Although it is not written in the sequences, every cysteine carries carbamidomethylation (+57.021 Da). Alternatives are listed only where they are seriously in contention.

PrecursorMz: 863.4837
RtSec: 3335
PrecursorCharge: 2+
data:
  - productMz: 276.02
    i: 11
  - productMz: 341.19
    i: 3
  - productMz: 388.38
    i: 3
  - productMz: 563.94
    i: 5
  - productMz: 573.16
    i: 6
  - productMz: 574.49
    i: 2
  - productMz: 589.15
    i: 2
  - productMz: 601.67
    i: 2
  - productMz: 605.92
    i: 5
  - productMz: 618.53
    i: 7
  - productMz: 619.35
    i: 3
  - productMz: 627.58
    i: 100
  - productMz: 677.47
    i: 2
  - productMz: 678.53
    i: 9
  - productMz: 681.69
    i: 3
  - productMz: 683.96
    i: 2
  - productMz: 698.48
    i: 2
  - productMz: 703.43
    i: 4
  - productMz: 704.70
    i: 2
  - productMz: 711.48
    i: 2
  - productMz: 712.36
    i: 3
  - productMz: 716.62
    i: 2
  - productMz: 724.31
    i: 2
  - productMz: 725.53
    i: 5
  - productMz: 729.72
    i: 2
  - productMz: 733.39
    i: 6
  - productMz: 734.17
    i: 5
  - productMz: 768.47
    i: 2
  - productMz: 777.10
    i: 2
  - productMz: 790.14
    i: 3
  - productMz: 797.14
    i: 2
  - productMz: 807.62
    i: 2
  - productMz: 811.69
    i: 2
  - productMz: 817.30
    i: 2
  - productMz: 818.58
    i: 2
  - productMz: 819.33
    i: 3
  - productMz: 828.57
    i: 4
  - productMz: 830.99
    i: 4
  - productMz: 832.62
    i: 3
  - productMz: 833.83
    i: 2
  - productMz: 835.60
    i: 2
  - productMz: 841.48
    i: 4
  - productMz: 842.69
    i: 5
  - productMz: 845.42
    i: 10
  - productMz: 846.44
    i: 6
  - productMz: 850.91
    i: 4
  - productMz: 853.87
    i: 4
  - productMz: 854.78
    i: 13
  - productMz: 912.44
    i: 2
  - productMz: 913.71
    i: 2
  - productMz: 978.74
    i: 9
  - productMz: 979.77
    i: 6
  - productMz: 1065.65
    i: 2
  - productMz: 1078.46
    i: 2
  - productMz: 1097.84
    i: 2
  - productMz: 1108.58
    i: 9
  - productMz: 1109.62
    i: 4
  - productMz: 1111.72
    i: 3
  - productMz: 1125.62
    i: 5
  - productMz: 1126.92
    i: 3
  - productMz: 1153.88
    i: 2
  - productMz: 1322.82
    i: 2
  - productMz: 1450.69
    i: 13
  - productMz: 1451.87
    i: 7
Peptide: IFPDKPVTVRPAETR (0.99)
PTMs: none | Monoisotopic mass: 1724.9574 Da | Precursor mass error: -2.6 ppm | Share of listed intensity explained: 44% | Protein match: Large ribosomal subunit protein uL16c (rpl16, P56793) | Order not shown by the fragments: I1-F2, P3-D4, K5-E13, T14-R15
What each peak is: y2 (276.02) | y11(2+) (627.58) | y13(2+) (733.39) | b13 (1450.69) | y6-NH3 (712.36) | y8-NH3 (912.44) | y10-NH3 (1108.58) | y10-NH3+i (1109.62) | b13+i (1451.87)

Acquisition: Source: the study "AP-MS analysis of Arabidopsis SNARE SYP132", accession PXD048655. The biological source of the sample is Arabidopsis thaliana. The study identifies proteins that associate with the Arabidopsis plasma membrane SNARE SYP132. GFP-SYP132 and the control GPI-GFP were immunoprecipitated with GFP-trap from purified plasma membrane fractions, and the co-purified proteins were identified by LC-MS/MS. The sample was digested using trypsin. Instrument used: LTQ Orbitrap Elite. Fragmentation used: CID. Fragment tolerance: 0.5 m/z.